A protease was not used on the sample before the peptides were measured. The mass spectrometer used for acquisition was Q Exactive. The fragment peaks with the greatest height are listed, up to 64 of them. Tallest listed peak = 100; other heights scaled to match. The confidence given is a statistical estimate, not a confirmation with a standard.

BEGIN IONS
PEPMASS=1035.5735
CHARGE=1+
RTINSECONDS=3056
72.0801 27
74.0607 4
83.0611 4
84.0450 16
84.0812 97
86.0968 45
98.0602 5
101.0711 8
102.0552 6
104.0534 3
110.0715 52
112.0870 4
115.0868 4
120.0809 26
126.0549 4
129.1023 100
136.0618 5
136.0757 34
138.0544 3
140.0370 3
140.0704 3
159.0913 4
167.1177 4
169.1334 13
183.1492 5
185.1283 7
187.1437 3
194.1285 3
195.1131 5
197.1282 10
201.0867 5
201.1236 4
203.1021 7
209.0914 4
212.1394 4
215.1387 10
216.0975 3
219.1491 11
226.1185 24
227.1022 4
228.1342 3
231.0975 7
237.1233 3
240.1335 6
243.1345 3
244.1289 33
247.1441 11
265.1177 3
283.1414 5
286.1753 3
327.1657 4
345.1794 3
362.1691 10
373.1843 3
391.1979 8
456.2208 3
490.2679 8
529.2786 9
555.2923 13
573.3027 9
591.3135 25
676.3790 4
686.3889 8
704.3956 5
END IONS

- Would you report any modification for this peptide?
  Modifications to report: none.

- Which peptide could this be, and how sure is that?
  VFDKTLAEL, probability 98%

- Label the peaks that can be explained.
  84.0812 K-NH3 immonium, 86.0968 L/I immonium, 72.0801 V immonium, 120.0809 F immonium, 591.3135 b5, 84.0450 E-H2O immonium, 219.1491 a2, 247.1441 b2, 362.1691 b3, 573.3027 b5-H2O, 686.3889 b6-H2O, 490.2679 b4, 391.1979 FDK internal, 102.0552 E immonium, 704.3956 b6, 327.1657 DKT-H2O internal, 74.0607 T immonium, 243.1345 y2-H2O, 286.1753 TLA internal, 345.1794 DKT internal

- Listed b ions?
  b2, b3, b4, b5 and b6.